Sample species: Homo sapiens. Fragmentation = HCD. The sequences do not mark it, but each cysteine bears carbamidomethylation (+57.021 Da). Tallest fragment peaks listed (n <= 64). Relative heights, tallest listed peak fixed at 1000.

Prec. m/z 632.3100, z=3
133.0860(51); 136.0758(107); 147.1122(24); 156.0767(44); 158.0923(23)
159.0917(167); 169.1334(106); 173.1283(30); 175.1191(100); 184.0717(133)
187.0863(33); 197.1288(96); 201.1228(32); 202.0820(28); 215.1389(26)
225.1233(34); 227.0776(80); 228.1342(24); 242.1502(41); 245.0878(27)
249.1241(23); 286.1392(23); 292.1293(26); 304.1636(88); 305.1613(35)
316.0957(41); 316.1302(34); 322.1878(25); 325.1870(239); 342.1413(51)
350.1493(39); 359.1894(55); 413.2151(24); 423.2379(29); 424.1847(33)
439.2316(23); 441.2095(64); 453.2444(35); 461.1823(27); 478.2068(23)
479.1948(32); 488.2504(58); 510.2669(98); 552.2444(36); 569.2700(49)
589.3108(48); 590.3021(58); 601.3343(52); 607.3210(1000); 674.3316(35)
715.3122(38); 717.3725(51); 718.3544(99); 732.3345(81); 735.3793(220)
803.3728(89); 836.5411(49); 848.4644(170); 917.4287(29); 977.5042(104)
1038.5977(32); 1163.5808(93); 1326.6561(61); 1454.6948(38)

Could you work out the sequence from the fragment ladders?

Precursor neutral mass is 1893.908 Da (m/z 632.3100, charge state 3+).

From a start of water plus a proton (19.018), the y ions read from the C-terminal end:
y1 175.1191: +156.1013 = R
y2 322.1878: +147.0687 = F
y3 423.2379: +101.0501 = T
y4 510.2669: +87.0290 = S
y5 607.3210: +97.0541 = P
y6 735.3793: +128.0583 = Q
y7 848.4644: +113.0851 = L/I
y8 977.5042: +129.0398 = E
y9 1163.5808: +186.0766 = W
y10 1326.6561: +163.0753 = Y
y11 1454.6948: +128.0387 = Q
From: last y ion; to: whole peptide (MH+); difference: 440.22 = a gap of unknown composition

Reading the b ions from the N-terminus, with a proton (1.007) as the start:
b2 245.0878: +244.0805 = possibly D + E, or M(+15.99) + P
b3 342.1413: +97.0535 = P
b4 441.2095: +99.0682 = V
b5 569.2700: +128.0605 = Q
b6 732.3345: +163.0645 = Y

The steps fix <244.0805>PVQYWELQPSTFR, where a mass stands for residues that they leave open. L = Leu or Ile.

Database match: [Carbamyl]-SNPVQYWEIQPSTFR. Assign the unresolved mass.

244.0805 = [Carbamyl]-SN (calculated 244.081)
Its calculated mass is 1893.901 Da, and the precursor gives 1893.908.

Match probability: 0.99
Matched peaks: 175.1191 (y_1), 322.1878 (y_2), 423.2379 (y_3), 510.2669 (y_4), 607.3210 (y_5), 304.1636 (y_5²⁺), 735.3793 (y_6), 848.4644 (y_7), 977.5042 (y_8), 1163.5808 (y_9), 1326.6561 (y_10), 1454.6948 (y_11), 245.0878 (b_2), 342.1413 (b_3), 441.2095 (b_4), 569.2700 (b_5), 732.3345 (b_6), 158.0923 (y_1-NH3), 305.1613 (y_2-NH3), 589.3108 (y_5-H2O), 717.3725 (y_6-H2O), 718.3544 (y_6-NH3), 359.1894 (y_6-H2O²⁺), 227.0776 (b_2-H2O), 424.1847 (b_4-NH3), 552.2444 (b_5-NH3), 715.3122 (b_6-NH3), 413.2151 (a_4), 169.1334 (PV-CO internal), 197.1288 (PV internal), 228.1342 (VQ internal), 242.1502 (IQ internal), 249.1241 (TF internal), 286.1392 (PST internal), 292.1293 (QY internal), 316.1302 (WE internal), 325.1870 (PVQ internal), 350.1493 (YW internal), 439.2316 (NPVQ internal), 461.1823 (YWE-H2O internal), 478.2068 (QYW internal), 479.1948 (YWE internal), 488.2504 (PVQY internal), 674.3316 (PVQYW internal), 803.3728 (PVQYWE internal), 136.0758 (imm Y), 159.0917 (imm W)